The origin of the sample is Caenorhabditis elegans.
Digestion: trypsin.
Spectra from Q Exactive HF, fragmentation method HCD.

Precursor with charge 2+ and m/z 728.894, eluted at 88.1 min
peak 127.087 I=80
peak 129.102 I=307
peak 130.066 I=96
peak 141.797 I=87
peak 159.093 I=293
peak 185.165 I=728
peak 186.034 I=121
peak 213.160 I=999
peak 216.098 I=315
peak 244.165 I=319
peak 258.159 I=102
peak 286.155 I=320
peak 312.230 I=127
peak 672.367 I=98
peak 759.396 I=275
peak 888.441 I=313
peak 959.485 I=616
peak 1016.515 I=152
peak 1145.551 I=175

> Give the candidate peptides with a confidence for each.
VIVWAESAGQTAPK [very strong]

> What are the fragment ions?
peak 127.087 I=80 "?"
peak 129.102 I=307 "y1-H2O+"
peak 130.066 I=96 "?"
peak 141.797 I=87 "?"
peak 159.093 I=293 "imm. W"
peak 185.165 I=728 "a2+"
peak 186.034 I=121 "?"
peak 213.160 I=999 "b2+"
peak 216.098 I=315 "int SAG"
peak 244.165 I=319 "y2+"
peak 258.159 I=102 "int VW-CO"
peak 286.155 I=320 "int VW"
peak 312.230 I=127 "b3+"
peak 672.367 I=98 "y7+"
peak 759.396 I=275 "y8+"
peak 888.441 I=313 "y9+"
peak 959.485 I=616 "y10+"
peak 1016.515 I=152 "?"
peak 1145.551 I=175 "y11+"

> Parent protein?
Elongator complex protein 2 (elpc-2, Q9NEW7), residues 681 to 694.